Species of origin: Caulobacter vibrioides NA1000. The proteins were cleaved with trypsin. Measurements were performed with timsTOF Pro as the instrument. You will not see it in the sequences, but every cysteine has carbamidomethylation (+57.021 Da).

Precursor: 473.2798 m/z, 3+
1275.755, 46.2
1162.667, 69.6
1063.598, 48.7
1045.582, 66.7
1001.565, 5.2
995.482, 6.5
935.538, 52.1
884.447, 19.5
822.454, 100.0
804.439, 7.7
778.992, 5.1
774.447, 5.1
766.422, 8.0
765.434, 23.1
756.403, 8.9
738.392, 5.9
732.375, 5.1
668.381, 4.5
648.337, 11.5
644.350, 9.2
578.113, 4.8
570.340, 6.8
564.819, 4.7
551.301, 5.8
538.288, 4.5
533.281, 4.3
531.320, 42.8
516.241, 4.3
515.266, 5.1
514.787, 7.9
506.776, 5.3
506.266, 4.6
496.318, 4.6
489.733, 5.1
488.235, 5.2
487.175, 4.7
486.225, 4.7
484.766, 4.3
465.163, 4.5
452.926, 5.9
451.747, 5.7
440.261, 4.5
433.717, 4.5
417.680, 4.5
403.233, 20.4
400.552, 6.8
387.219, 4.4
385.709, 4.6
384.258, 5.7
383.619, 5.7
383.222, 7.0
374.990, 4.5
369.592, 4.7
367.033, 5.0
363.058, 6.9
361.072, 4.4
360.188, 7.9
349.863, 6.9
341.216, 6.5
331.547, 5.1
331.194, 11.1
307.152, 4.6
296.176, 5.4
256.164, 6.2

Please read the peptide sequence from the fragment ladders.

The uncharged mass of the precursor at m/z 473.2798 (3+) is 1416.818 Da.

The y series goes from the C-terminus, and its starting value is water plus a proton (19.018):
y(n) 403.233: +384.215 = unidentified residues
y(n) 531.320: +128.087 = K
y(n) 668.381: +137.061 = H
y(n) 765.434: +97.053 = P
y(n) 822.454: +57.020 = G
y(n) 935.538: +113.084 = L/I
y(n) 1063.598: +128.060 = Q
y(n) 1162.667: +99.069 = V
y(n) 1275.755: +113.088 = L/I
Gap from the last y ion to MH+: 142.07 = a mass that would fit A + A

Sequence with mass gaps: <142.07>LVQLGPHK<384.215>. L = Leu or Ile.

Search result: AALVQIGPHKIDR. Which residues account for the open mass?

142.07 Da is AA, whose residues add up to 142.074.
384.215 Da is IDR, whose residues add up to 384.212.
Peptide mass: 1416.820 Da (calculated).

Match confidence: near certain
Ion assignments:
256.16,b3
341.22,internal-LVQ
383.22,y6++
403.23,y3
531.32,y4
668.38,y5
765.43,y6
804.44,y7-H2O
822.45,y7
935.54,y8
1045.58,y9-H2O
1063.60,y9
1162.67,y10
1275.76,y11